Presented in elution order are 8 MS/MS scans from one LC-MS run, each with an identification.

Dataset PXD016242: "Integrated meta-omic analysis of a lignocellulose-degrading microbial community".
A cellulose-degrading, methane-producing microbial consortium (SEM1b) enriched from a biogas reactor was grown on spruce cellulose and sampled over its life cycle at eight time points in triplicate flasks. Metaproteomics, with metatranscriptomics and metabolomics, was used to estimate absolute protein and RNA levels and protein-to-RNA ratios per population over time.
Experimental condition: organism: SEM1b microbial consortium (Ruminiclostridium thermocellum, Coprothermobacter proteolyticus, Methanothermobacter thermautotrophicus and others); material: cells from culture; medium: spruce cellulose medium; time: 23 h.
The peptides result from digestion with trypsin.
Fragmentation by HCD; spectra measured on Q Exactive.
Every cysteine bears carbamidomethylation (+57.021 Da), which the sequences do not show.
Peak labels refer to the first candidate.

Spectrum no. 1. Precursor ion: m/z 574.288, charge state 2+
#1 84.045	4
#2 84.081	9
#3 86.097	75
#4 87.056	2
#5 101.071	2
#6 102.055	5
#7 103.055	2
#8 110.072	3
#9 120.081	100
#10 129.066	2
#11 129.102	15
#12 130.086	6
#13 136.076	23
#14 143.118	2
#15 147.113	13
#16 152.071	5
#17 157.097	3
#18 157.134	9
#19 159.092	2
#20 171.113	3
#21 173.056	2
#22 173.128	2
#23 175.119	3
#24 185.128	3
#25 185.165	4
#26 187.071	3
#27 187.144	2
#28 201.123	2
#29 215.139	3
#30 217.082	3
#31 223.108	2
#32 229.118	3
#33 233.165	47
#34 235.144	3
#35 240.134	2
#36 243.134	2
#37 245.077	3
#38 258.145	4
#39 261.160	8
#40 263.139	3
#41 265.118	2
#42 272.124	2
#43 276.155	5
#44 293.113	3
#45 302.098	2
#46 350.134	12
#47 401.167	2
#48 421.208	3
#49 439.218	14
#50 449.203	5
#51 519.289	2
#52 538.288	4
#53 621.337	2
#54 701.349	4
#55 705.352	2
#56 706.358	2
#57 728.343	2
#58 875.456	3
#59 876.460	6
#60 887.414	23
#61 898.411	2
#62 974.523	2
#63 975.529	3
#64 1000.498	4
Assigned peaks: [(120.081, "immonium F"), (86.097, "immonium L/I"), (233.165, "a2+"), (887.414, "y7+"), (136.076, "immonium Y"), (129.102, "y1-H2O+"), (439.218, "y3+"), (147.113, "y1+"), (350.134, "int GEY"), (84.081, "immonium K-NH3"), (261.160, "b2+"), (130.086, "y1-NH3+"), (102.055, "immonium E"), (449.203, "int GEYV"), (276.155, "y2+"), (84.045, "immonium E-H2O"), (701.349, "y5+"), (538.288, "y4+"), (258.145, "y2-H2O+"), (1000.498, "y8+"), (235.144, "int YV-CO"), (187.071, "int GE"), (293.113, "int EY"), (263.139, "int YV"), (421.208, "y3-H2O+"), (171.113, "int LG"), (143.118, "int LG-CO"), (265.118, "int EY-CO")]
Ranking:
* FLGEYVYEK, probability 99%
Modifications: none; Molecular formula: C56H78N10O16; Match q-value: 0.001; From protein: UDP-galactopyranose mutase (glf, B5Y7Q4)

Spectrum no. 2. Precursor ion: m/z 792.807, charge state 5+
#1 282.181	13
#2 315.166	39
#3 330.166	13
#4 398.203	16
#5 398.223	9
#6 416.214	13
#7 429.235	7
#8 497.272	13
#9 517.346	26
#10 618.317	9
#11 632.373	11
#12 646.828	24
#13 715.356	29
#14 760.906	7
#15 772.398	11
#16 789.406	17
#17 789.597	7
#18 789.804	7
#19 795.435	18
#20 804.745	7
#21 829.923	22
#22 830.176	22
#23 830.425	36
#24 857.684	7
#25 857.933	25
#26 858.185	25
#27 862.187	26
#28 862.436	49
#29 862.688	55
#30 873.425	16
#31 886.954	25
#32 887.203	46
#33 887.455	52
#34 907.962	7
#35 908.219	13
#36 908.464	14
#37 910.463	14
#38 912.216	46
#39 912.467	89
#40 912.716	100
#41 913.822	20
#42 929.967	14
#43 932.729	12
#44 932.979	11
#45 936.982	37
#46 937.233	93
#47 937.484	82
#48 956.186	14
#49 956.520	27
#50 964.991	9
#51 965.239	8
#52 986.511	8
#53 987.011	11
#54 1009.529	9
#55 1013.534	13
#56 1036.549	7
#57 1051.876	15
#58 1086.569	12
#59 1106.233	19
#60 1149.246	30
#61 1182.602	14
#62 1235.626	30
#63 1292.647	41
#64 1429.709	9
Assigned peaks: [(1292.647, "y11+"), (315.166, "b3+"), (1149.246, "y30+++"), (1235.626, "y10+"), (715.356, "y12++"), (956.520, "y25+++ M+1"), (517.346, "y4+"), (646.828, "y11++"), (1106.233, "y29+++"), (795.435, "y6+"), (789.406, "parent-NH3^5"), (873.425, "y15++"), (398.203, "b4-H2O+"), (1051.876, "y28+++"), (956.186, "y25+++"), (910.463, "y7+"), (929.967, "y16++"), (416.214, "b4+"), (497.272, "b5-H2O+"), (1013.534, "y27+++"), (330.166, "int TVE"), (1086.569, "y19++"), (987.011, "y17++ M+1"), (632.373, "y5+"), (1009.529, "y8+"), (1429.709, "y12+"), (398.223, "y6++"), (618.317, "y10++"), (986.511, "y17++"), (429.235, "int VTVE")]
Ranking:
* SQVTVEYDGDKPVRVDTVLISTQHGPEVDYDTIKR, probability 99%
Modifications: none; Molecular formula: C172H275N47O60; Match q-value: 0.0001; From protein: S-adenosylmethionine synthase (metK, A3DHM4)

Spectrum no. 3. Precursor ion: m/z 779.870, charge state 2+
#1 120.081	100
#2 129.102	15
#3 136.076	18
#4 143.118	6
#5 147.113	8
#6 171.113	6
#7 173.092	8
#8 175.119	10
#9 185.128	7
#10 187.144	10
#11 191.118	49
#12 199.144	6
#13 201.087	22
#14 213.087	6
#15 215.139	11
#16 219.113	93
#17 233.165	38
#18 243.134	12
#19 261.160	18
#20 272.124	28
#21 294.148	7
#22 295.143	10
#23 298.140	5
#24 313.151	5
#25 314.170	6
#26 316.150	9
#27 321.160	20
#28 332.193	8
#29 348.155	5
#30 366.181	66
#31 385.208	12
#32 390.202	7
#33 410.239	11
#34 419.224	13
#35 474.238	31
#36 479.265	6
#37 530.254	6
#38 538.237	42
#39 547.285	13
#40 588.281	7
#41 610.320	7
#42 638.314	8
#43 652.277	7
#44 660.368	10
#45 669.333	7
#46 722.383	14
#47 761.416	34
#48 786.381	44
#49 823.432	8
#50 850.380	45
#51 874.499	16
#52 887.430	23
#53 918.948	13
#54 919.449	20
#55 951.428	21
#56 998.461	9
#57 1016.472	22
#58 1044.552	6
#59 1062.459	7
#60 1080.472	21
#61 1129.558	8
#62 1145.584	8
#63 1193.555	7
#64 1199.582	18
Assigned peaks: [(120.081, "immonium F"), (219.113, "b2+"), (366.181, "b3+"), (191.118, "a2+"), (850.380, "y7+"), (786.381, "y7-CH4SO+"), (538.237, "y4+"), (233.165, "int FI-CO"), (474.238, "y4-CH4SO+"), (887.430, "y8-CH4SO+"), (1016.472, "y9-CH4SO+"), (951.428, "y8+"), (1080.472, "y9+"), (261.160, "int FI"), (129.102, "y1-H2O+"), (243.134, "int IE"), (215.139, "int IE-CO"), (295.143, "int FF"), (1129.558, "y10-CH4SO+"), (147.113, "y1+"), (588.281, "y10-H2O++"), (1062.459, "y9-H2O+"), (652.277, "y5+"), (390.202, "int FIE"), (294.148, "y2+"), (1193.555, "y10+"), (479.265, "b4+"), (313.151, "int PTN")]
Ranking:
* AFFIETPTNPM[Oxidation]M[Oxidation]K, probability 99%
Modifications: oxidation on M11 and oxidation on M12; Molecular formula: C70H107N15O21S2; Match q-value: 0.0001; From protein: Cys/Met metabolism pyridoxal-phosphate-dependent protein (Cthe_2799, A3DJ69)

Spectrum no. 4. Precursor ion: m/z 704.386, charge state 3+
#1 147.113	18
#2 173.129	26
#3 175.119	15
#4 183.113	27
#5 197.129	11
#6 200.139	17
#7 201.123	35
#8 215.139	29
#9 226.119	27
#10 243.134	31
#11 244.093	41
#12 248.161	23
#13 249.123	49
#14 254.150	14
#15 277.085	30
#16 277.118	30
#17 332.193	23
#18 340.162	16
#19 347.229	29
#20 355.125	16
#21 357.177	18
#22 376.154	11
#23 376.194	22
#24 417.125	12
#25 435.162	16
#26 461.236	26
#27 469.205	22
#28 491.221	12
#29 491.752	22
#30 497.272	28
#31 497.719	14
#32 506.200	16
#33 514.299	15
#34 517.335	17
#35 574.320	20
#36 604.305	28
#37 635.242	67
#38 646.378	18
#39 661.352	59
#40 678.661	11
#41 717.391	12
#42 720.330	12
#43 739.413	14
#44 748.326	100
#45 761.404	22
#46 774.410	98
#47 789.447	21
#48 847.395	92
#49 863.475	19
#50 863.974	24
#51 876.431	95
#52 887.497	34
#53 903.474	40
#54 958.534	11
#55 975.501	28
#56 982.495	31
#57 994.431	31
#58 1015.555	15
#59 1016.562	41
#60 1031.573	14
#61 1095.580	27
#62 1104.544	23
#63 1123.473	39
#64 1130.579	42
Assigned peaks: [(661.352, "y6+"), (1016.562, "y9+"), (903.474, "y8+"), (201.123, "y2-NH3+"), (982.495, "b9+"), (497.272, "b5-NH3+"), (1095.580, "b10+"), (461.236, "y4+"), (332.193, "y3+"), (469.205, "int PQNE"), (491.752, "b9++"), (574.320, "y5+"), (147.113, "y1+"), (357.177, "int NEL"), (200.139, "y2-H2O+"), (340.162, "int NPQ"), (514.299, "b5+"), (739.413, "b7+"), (717.391, "b13-NH3++")]
Ranking:
* KVTANPQNELLEISIENAK, probability 99%
Modifications: none; Molecular formula: C91H155N25O32; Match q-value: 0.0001; From protein: Transcription termination/antitermination protein NusA (nusA, A3DE47)

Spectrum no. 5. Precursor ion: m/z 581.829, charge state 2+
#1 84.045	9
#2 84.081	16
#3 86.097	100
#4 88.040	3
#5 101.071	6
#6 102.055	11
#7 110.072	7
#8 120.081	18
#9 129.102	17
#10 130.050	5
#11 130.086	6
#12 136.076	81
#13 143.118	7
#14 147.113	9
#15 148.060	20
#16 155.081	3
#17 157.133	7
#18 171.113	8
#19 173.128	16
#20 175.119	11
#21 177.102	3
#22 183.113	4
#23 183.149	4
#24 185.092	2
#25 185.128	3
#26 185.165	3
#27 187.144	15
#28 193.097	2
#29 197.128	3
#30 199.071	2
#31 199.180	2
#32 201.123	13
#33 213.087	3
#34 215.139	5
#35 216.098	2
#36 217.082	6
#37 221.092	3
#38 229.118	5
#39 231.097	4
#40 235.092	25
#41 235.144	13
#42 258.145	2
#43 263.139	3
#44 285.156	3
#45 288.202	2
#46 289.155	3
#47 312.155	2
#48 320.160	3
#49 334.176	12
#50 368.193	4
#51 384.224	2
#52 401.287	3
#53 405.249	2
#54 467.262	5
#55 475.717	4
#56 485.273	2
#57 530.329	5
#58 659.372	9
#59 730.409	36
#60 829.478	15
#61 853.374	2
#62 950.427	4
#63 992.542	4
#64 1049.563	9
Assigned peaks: [(86.097, "immonium L/I"), (136.076, "immonium Y"), (730.409, "y6+"), (829.478, "y7+"), (235.144, "int YV-CO"), (334.176, "b3+"), (175.119, "y1+"), (102.055, "immonium E"), (659.372, "y5+"), (84.045, "immonium E-H2O"), (1049.563, "y9+"), (171.113, "b2+"), (143.118, "a2+"), (530.329, "y4+"), (992.542, "y8+"), (221.092, "int GY"), (401.287, "y3+"), (263.139, "int YV"), (320.160, "int GYV"), (193.097, "int GY-CO"), (288.202, "y2+")]
Ranking:
* LGYVAEELIR, probability 99%
Modifications: none; Molecular formula: C53H87N13O16; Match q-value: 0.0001; From protein: Redox-sensing transcriptional repressor Rex (rex, A3DCI1)

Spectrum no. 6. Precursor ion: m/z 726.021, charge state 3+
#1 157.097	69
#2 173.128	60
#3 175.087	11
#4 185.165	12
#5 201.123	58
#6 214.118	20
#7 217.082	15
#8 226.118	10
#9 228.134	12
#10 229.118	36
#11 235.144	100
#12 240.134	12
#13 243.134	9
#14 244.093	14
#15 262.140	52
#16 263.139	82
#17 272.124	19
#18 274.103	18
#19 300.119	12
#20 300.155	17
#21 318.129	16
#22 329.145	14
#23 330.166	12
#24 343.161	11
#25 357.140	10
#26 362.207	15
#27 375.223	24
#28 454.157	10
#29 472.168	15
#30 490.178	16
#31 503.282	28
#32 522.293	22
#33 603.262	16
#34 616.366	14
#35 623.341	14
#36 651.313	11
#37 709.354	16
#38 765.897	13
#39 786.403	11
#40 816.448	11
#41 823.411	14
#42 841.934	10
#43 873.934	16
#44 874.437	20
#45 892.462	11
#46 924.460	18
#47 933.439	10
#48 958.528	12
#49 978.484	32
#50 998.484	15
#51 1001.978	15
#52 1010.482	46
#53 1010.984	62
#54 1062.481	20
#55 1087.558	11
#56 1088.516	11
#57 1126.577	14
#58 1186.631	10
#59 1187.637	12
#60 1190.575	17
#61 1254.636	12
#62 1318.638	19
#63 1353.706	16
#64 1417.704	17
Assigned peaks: [(157.097, "b2+"), (1010.984, "y17++ M+1"), (262.140, "y2+"), (1010.482, "y17++"), (978.484, "y17-CH4SO++"), (375.223, "y3+"), (522.293, "y4+"), (1062.481, "y8+"), (214.118, "b3+"), (874.437, "y14++ M+1"), (272.124, "int VGD"), (1318.638, "y10+"), (924.460, "y15++"), (274.103, "int GDT"), (1190.575, "y9+"), (1417.704, "y11+"), (318.129, "int DTT"), (873.934, "y14++"), (1353.706, "y11-CH4SO+"), (709.354, "y11++"), (998.484, "y8-CH4SO+"), (1001.978, "y17-NH3++"), (823.411, "y13++"), (1126.577, "y9-CH4SO+"), (623.341, "y5+"), (329.145, "b4+"), (765.897, "y12++"), (300.119, "int DTT-H2O"), (330.166, "int TDI"), (1254.636, "y10-CH4SO+"), (651.313, "y10-NH3++"), (892.462, "y15-CH4SO++"), (786.403, "y6+"), (933.439, "y7+"), (841.934, "y14-CH4SO++")]
Ranking:
* GVGDTTDIVQKEM[Oxidation]YTFLDK, probability 99%
Modifications: oxidation on M13; Molecular formula: C95H150N22O34S; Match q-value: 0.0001; From protein: Histidine--tRNA ligase (hisS, A3DF35)
Probably mixed in: YVVEAAAEIKNEI, charge 2, m/z 724.89; its peaks: b2+ 263.139, b3+ 362.207, y4+ 503.282, y5+ 616.366, y7+ 816.448, y10+ 1087.558, y11+ 1186.631

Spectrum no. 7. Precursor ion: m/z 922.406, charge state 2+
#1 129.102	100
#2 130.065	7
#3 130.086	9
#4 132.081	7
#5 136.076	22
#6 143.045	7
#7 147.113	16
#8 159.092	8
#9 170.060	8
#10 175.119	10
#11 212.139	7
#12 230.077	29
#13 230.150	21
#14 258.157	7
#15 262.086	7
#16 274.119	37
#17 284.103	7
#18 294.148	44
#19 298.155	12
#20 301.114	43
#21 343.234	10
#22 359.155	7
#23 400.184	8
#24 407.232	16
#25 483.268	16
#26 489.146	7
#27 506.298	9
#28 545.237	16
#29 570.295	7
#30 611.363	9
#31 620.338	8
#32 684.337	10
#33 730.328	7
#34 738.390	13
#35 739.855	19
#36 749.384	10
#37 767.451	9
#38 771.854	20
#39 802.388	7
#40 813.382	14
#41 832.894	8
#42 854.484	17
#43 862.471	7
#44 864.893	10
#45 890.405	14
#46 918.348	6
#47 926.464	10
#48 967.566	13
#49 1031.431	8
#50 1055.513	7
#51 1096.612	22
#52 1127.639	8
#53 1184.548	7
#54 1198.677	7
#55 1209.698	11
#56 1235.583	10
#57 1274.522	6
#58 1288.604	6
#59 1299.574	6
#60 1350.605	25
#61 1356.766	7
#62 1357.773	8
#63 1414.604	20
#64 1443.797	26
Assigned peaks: [(129.102, "y1-H2O+"), (294.148, "y2+"), (274.119, "a2+"), (1350.605, "y11-CH4SO+"), (136.076, "immonium Y"), (230.150, "y2-CH4SO+"), (771.854, "y12++"), (1414.604, "y11+"), (739.855, "y12-CH4SO++"), (545.237, "b4+"), (407.232, "y3+"), (147.113, "y1+"), (890.405, "parent-CH4SO++"), (813.382, "y6+"), (864.893, "y13++"), (343.234, "y3-CH4SO+"), (926.464, "y7+"), (684.337, "y5+"), (749.384, "y6-CH4SO+"), (1235.583, "y10-CH4SO+"), (130.086, "y1-NH3+"), (506.298, "y4-CH4SO+"), (159.092, "immonium W"), (832.894, "y13-CH4SO++"), (620.338, "y5-CH4SO+"), (1031.431, "b8+"), (570.295, "y4+"), (359.155, "int KDD"), (284.103, "b2-H2O+"), (1055.513, "y8+"), (489.146, "int DDEE"), (862.471, "y7-CH4SO+"), (1184.548, "y9+"), (918.348, "b7+"), (1299.574, "y10+"), (1274.522, "b10+")]
Ranking:
* DWKDDEEIENYLM[Oxidation]K, probability 99%
Modifications: oxidation on M13; Molecular formula: C80H118N18O30S; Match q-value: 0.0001; From protein: Citrate synthase (Cthe_3027, A3DJU4)

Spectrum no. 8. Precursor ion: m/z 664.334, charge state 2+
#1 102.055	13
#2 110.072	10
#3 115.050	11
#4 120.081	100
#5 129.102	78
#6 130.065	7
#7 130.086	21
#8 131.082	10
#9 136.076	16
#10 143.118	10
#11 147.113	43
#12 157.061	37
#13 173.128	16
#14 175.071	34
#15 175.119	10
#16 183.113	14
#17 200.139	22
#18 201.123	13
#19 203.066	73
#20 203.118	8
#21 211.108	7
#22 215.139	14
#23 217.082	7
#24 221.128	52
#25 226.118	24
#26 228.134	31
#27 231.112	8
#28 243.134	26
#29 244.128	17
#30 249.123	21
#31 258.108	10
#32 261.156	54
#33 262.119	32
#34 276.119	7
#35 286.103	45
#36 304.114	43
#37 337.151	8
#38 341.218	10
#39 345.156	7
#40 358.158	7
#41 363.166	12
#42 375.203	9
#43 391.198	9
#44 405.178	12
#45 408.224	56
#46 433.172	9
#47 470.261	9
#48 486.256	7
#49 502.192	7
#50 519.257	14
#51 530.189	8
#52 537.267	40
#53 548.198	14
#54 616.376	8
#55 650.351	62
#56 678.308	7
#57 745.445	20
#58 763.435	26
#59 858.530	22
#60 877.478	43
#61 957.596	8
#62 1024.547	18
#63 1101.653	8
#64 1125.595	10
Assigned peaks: [(120.081, "immonium F"), (129.102, "y1-H2O+"), (203.066, "b2+"), (650.351, "y5+"), (408.224, "y3+"), (261.156, "y2+"), (221.128, "int TF-CO"), (286.103, "b3-H2O+"), (304.114, "b3+"), (877.478, "y7+"), (147.113, "y1+"), (537.267, "y4+"), (175.071, "a2+"), (262.119, "int FN"), (763.435, "y6+"), (243.134, "int LE"), (249.123, "int TF"), (130.086, "y1-NH3+"), (1024.547, "y8+"), (244.128, "y2-NH3+"), (519.257, "y4-H2O+"), (548.198, "b5-NH3+"), (215.139, "int LE-CO"), (102.055, "immonium E"), (363.166, "int TFN"), (1125.595, "y9+"), (341.218, "int NIL"), (470.261, "int NILE"), (375.203, "int FNI"), (391.198, "y3-NH3+"), (433.172, "b4-H2O+"), (231.112, "int TF-H2O"), (217.082, "int DT"), (345.156, "int TFN-H2O"), (678.308, "b6+"), (276.119, "a3+")]
Ranking:
* SDTFNILEFNK, probability 99%
Modifications: none; Molecular formula: C60H90N14O20; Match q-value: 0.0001; From protein: Forkhead-associated protein (Cthe_1334, A3DF37)
Probably mixed in: LNGSVISAVDLIK, charge 2, m/z 664.89; its peaks: b2+ 228.134, y7+ 745.445, y8+ 858.530, y9+ 957.596, y11+ 1101.653